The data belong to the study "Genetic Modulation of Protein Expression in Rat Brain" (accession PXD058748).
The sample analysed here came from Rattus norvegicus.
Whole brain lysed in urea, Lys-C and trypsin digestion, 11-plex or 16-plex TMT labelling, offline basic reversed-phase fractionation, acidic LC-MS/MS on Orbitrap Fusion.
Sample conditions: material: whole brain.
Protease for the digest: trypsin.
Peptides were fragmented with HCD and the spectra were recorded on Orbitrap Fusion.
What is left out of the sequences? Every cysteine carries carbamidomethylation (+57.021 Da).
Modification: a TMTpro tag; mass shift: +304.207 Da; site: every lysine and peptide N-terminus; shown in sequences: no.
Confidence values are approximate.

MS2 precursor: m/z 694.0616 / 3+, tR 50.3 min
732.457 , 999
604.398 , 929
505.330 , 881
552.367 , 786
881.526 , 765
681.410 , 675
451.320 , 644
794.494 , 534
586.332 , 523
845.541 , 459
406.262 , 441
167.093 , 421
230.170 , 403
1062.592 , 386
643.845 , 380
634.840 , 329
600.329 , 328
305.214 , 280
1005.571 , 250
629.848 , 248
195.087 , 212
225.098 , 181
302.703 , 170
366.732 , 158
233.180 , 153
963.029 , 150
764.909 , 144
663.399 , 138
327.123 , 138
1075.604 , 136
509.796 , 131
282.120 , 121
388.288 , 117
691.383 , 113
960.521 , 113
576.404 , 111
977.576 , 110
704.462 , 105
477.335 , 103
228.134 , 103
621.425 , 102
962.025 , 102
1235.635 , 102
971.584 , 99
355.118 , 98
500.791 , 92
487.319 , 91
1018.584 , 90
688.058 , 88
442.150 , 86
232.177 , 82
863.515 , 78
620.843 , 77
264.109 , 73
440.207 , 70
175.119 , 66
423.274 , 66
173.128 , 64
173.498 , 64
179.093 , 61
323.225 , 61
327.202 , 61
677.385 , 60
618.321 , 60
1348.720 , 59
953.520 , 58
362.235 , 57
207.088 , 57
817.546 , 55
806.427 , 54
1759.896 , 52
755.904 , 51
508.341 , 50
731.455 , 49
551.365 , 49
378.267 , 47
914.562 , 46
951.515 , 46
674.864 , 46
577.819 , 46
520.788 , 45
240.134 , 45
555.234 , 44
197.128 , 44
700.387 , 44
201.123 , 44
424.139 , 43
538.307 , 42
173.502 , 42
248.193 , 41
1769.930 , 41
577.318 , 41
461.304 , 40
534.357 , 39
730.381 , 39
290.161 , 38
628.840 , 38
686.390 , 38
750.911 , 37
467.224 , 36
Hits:
1) TVVQLCGHSLETK: 99%
Modified residues: only the fixed ones
Molecular formula: C78[13C]14H156N20[15N]4O27S
Calculated monoisotopic mass: 2079.1644 Da
Mass error: -0.7 ppm
Intensity explained: 76%
Backbone bonds with an ion: 12 of 12
Neutral mass: 2079.163 Da
Ions assigned:
732.457  b4
604.398  b3
505.330  b2
552.367  y2
881.526  y5
681.410  y3
451.320  y1
794.494  y4
845.541  b5
406.262  b1
167.093  internal GH-CO
1062.592  b7
643.845  b9(2+)
634.840  b9-H2O(2+)
600.329  b8(2+)
305.214  whole tag
1005.571  b6
195.087  internal GH
225.098  internal HS
764.909  b11(2+)
663.399  y3-H2O
1075.604  y7
509.796  y6(2+)
282.120  internal GHS
691.383  b10-H2O(2+)
576.404  a3
977.576  a6
704.462  a4
477.335  a2
228.134  internal VQ
1235.635  y8
355.118  internal CGH
500.791  y6-H2O(2+)
487.319  b2-H2O
1018.584  y6
688.058  p-H2O(3+)
442.150  internal CGHS
863.515  y5-H2O
264.109  internal GHS-H2O
173.128  internal SL-CO
327.202  internal VVQ
618.321  y8(2+)
1348.720  y9
207.088  internal HS-H2O
817.546  a5
806.427  b12-H2O(2+)
755.904  b11-H2O(2+)
378.267  a1
674.864  y9(2+)
700.387  b10(2+)
201.123  internal SL
538.307  y7(2+)
534.357  y2-H2O
730.381  y10-NH3(2+)
467.224  internal HSLE